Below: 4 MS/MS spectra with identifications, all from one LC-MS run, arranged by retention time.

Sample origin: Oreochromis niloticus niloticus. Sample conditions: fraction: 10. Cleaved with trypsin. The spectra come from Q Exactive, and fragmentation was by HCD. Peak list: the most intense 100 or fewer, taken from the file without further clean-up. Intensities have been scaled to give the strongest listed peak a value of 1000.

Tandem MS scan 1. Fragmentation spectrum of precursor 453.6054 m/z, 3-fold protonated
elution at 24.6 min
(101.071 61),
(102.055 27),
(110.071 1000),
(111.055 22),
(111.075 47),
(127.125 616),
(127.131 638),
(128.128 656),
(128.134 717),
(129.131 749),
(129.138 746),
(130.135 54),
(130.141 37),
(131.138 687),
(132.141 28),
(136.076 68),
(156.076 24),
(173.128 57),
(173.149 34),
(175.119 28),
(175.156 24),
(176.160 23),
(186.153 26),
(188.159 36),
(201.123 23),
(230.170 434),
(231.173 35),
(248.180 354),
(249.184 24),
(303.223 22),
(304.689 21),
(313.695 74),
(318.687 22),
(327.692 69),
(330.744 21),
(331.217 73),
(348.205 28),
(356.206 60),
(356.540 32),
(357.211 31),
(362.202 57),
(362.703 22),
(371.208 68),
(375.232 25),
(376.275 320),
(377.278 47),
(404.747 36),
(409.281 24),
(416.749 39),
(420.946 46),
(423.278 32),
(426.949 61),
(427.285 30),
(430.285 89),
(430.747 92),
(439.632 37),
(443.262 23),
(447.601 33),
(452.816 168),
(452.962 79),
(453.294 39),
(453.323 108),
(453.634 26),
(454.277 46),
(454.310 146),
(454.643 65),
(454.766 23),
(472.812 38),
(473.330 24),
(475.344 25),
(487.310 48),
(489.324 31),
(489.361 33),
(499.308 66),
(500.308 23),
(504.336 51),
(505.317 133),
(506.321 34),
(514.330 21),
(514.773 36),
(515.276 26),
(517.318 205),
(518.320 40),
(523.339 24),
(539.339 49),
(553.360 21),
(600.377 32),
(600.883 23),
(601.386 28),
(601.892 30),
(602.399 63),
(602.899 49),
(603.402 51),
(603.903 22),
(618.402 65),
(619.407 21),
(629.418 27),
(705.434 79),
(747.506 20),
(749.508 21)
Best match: [TMT6plex]-TVSHSLEK[TMT6plex] (0.98)
Intensity explained: 74%
Annotated peaks:
376.275: y1 +K[TMT6plex]
505.317: y2 +E
618.402: y3 +L
705.434: y4 +S
331.217: b1 +[TMT6plex]-T
430.285: b2 +V
517.318: b3 +S
327.692: b4(2+) +H
371.208: b5(2+) +S
487.310: y2-H2O
499.308: b3-H2O
318.687: b4-H2O(2+)
362.202: b5-H2O(2+)
303.223: a1
489.324: a3
447.601: parent-H2O(3+)
173.128: internal SL-CO
201.123: internal SL
102.055: E immonium
110.071: H immonium
230.170: whole tag
127.125: reporter
127.131: reporter
128.128: reporter
128.134: reporter
129.131: reporter
129.138: reporter
130.135: reporter
130.141: reporter
131.138: reporter
111.075: H immonium isotope
132.141: reporter isotope
231.173: whole tag isotope
362.703: b5-H2O(2+) isotope
377.278: y1 isotope
500.308: b3-H2O isotope
506.321: y2 isotope
518.320: b3 isotope
619.407: y3 isotope

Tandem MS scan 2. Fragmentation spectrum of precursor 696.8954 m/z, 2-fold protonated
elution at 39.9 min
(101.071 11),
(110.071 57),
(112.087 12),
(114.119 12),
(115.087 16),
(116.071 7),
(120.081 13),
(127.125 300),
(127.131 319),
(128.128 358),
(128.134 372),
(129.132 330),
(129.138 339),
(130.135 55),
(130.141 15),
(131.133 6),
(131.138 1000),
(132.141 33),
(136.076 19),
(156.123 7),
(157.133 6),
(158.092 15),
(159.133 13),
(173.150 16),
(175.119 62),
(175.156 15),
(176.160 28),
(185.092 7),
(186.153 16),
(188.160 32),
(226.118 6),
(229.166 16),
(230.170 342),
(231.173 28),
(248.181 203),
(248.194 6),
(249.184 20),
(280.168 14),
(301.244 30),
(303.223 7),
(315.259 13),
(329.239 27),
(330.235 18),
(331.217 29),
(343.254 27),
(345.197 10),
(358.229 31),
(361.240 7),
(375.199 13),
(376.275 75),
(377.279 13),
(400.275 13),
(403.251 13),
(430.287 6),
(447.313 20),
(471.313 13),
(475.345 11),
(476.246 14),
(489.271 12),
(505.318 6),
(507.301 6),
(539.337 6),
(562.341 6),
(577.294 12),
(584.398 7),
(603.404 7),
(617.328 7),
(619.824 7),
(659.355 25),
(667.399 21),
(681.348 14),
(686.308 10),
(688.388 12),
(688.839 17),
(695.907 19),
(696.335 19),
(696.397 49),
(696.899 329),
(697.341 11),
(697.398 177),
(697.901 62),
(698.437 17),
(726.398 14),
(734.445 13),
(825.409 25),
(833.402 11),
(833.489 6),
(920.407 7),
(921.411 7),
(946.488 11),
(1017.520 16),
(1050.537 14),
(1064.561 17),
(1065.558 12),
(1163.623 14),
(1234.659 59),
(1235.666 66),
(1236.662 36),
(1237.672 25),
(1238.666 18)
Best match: [TMT6plex]-VC[Carbamidomethyl]AGESLAK[TMT6plex] (0.90)
Intensity explained: 76%
Annotated peaks:
376.275: y1 +K[TMT6plex]
447.313: y2 +A
833.489: y6
1064.561: y8 +C[Carbamidomethyl]A
329.239: b1 +[TMT6plex]-V
489.271: b2 +C[Carbamidomethyl]
617.328: b4 +AG
833.402: b6 +ES
946.488: b7 +L
1017.520: b8 +A
430.287: y2-NH3
301.244: a1
688.388: parent-NH3(2+)
696.899: parent(2+)
230.170: whole tag
127.125: reporter
127.131: reporter
128.128: reporter
128.134: reporter
129.132: reporter
129.138: reporter
130.135: reporter
130.141: reporter
131.133: reporter
131.138: reporter
132.141: reporter isotope
231.173: whole tag isotope
377.279: y1 isotope
697.398: parent(2+) isotope
697.901: parent(2+) 2nd isotope
1065.558: y8 isotope

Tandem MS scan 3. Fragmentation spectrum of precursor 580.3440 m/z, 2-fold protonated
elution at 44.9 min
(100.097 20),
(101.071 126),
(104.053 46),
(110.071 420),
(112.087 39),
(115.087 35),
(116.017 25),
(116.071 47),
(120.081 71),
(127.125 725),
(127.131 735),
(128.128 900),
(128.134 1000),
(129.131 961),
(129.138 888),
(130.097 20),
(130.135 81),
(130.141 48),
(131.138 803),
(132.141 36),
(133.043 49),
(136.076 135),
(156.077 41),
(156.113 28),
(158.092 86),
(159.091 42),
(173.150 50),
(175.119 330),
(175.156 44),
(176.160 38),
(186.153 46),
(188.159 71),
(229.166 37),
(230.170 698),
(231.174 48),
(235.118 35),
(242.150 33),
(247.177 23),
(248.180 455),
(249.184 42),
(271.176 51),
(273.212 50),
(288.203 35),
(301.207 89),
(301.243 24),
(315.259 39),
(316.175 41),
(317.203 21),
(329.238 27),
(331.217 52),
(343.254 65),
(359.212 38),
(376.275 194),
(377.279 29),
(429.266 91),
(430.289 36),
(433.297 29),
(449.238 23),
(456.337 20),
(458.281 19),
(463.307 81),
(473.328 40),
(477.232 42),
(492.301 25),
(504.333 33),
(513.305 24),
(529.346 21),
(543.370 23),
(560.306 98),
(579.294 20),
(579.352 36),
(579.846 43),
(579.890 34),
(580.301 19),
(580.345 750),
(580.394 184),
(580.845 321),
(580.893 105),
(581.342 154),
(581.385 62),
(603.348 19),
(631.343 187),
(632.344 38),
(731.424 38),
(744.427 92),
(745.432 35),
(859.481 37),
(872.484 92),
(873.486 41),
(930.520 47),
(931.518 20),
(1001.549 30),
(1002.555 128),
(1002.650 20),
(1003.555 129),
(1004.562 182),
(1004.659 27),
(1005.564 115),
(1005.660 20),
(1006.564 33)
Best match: [TMT6plex]-AQMALQIR (0.95)
Intensity explained: 71%
Annotated peaks:
175.119: y1 +R
288.203: y2 +I
529.346: y4 +LQ
731.424: y6 +MA
859.481: y7 +Q
301.207: b1 +[TMT6plex]-A
429.266: b2 +Q
560.306: b3 +M
631.343: b4 +A
744.427: b5 +L
872.484: b6 +Q
158.092: y1-NH3
271.176: y2-NH3
273.212: a1
603.348: a4
580.345: parent(2+)
101.071: Q immonium
104.053: M immonium
112.087: R-NH3 immonium
230.170: whole tag
127.125: reporter
127.131: reporter
128.128: reporter
128.134: reporter
129.131: reporter
129.138: reporter
130.135: reporter
130.141: reporter
131.138: reporter
132.141: reporter isotope
231.174: whole tag isotope
580.845: parent(2+) isotope
581.342: parent(2+) 2nd isotope
632.344: b4 isotope
745.432: b5 isotope
873.486: b6 isotope

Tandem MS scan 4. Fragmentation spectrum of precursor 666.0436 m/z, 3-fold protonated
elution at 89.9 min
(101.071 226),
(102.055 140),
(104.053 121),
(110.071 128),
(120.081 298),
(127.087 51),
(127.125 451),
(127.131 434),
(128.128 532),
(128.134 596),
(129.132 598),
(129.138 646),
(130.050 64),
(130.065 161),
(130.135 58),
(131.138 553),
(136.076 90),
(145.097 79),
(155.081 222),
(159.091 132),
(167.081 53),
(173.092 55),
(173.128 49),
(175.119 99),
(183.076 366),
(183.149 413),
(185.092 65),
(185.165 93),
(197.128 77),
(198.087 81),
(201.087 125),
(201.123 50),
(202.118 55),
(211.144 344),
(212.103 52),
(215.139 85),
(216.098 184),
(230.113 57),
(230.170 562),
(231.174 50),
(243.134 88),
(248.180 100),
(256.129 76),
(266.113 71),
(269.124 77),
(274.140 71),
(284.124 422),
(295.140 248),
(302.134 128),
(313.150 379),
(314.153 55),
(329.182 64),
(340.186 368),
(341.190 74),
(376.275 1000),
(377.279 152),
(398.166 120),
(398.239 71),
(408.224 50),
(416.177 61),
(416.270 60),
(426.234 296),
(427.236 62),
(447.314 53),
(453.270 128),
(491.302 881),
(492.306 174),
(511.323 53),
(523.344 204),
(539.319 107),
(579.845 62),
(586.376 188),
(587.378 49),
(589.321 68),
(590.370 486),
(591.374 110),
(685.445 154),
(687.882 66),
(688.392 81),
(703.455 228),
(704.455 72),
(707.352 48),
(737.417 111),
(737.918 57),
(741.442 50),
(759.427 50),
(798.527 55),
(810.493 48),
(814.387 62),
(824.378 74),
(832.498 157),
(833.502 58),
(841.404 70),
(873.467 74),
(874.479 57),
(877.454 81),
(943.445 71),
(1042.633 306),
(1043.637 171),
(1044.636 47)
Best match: [Acetyl]-SATNPSQLLPLELVDK[TMT6plex] (0.99)
Intensity explained: 70%
Annotated peaks:
376.275: y1 +K[TMT6plex]
491.302: y2 +D
590.370: y3 +V
703.455: y4 +L
832.498: y5 +E
1042.633: y7 +PL
201.087: b2 +[Acetyl]-SA
302.134: b3 +T
416.177: b4 +N
841.404: b8
685.445: y4-H2O
183.076: b2-H2O
284.124: b3-H2O
398.166: b4-H2O
824.378: b8-NH3
102.055: a1
173.092: a2
274.140: a3
295.140: internal TNP-H2O
313.150: internal TNP
329.182: internal SQL
340.186: internal PLE
426.234: internal PSQL
453.270: internal LPLE
539.319: internal PSQLL
101.071: Q immonium
230.170: whole tag
127.125: reporter
127.131: reporter
128.128: reporter
128.134: reporter
129.132: reporter
129.138: reporter
130.135: reporter
131.138: reporter
231.174: whole tag isotope
314.153: internal TNP isotope
341.190: internal PLE isotope
377.279: y1 isotope
427.236: internal PSQL isotope
492.306: y2 isotope
591.374: y3 isotope
704.455: y4 isotope
833.502: y5 isotope
1043.637: y7 isotope
1044.636: y7 2nd isotope